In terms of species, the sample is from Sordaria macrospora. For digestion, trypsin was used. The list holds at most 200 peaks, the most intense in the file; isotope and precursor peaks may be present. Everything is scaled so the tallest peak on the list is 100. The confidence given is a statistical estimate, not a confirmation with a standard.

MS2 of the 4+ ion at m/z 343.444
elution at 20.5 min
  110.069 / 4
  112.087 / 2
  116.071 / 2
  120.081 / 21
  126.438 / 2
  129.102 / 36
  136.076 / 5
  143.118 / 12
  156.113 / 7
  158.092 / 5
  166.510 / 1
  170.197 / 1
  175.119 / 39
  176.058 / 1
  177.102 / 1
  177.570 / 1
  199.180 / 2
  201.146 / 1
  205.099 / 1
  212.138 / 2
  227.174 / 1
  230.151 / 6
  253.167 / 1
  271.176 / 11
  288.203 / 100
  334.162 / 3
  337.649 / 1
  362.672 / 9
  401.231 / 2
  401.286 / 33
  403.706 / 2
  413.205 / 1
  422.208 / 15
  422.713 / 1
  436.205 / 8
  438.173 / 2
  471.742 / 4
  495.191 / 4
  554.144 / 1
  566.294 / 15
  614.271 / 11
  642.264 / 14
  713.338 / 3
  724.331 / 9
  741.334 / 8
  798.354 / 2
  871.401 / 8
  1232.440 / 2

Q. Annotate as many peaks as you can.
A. 110.069 imm(H) | 112.087 imm(R-NH3) | 120.081 imm(F) | 158.092 y1-NH3 | 175.119 y1 | 177.102 int(GF-CO) | 199.180 int(IL-CO) | 201.146 y3^2 | 205.099 int(GF) | 212.138 b2-H2O | 227.174 int(IL) | 230.151 b2 | 271.176 y2-NH3 | 288.203 y2 | 334.162 b6^2 | 362.672 b7^2 | 401.286 y3 | 436.205 b8^2 | 438.173 int(GNEH) | 724.331 b7 | 871.401 b8

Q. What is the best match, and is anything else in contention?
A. TKGNEHGFVILR (98%)

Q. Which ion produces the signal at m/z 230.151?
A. That's b2 at m/z 230.151, in other words the first 2 residues (TK), charge 1+.

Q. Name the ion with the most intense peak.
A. That's y2 at m/z 288.203, in other words the last 2 residues (LR), charge 1+.

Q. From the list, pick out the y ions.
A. y1, y2 and y3.